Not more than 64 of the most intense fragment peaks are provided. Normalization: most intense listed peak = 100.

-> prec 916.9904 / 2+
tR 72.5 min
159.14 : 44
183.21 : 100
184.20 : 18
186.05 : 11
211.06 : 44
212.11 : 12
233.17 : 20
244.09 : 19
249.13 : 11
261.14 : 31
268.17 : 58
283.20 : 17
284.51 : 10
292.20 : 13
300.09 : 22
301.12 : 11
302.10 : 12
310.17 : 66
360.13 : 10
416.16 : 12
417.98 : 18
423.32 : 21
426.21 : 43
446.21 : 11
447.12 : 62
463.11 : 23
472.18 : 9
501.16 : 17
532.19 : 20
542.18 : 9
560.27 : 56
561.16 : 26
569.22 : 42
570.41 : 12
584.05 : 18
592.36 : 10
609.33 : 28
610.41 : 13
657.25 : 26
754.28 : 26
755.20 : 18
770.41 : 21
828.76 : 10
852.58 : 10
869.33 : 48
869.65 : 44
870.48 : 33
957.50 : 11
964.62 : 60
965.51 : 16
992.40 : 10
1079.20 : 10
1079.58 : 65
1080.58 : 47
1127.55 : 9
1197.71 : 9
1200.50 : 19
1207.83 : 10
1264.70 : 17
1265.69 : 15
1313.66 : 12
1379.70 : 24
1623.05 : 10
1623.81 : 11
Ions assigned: 159.14 imm W, 183.21 a2, 211.06 b2, 268.17 b3, 292.20 y2-H2O, 310.17 y2, 423.32 y3, 426.21 b8++ or a4, 569.22 b5, 570.41 b5 13C, 592.36 y4-NH3, 609.33 y4, 610.41 y4 13C, 754.28 b7, 869.33 y6, 964.62 b9, 965.51 b9 13C, 1079.58 y8, 1080.58 y8 13C, 1207.83 y9, 1264.70 y10, 1265.69 y10 13C, 1379.70 y11, 1623.05 y13
Potential peptides:
1. PLGWDGKPIPYWLYK, very strong, 99%
Theoretical neutral mass: 1831.9661 Da
Explained intensity: 53%
Cleavages seen: 10 of 14
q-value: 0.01
Cleavage: one end was not made by the enzyme

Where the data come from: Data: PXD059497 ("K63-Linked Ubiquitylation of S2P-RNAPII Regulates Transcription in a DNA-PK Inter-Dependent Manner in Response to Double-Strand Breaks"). The sample derives from Homo sapiens. Recorded for this sample: strain: U2OS; material: cell lysate immunoprecipitate; treatment: neocarzinostatin; time: 30 min; antibody: S2P-RNAPII; extract: immunoprecipitation, on-bead digestion. Protease: trypsin. Instrument: Orbitrap Fusion Lumos; fragmentation: HCD. Low-resolution MS/MS; allow 0.5 m/z on fragment masses.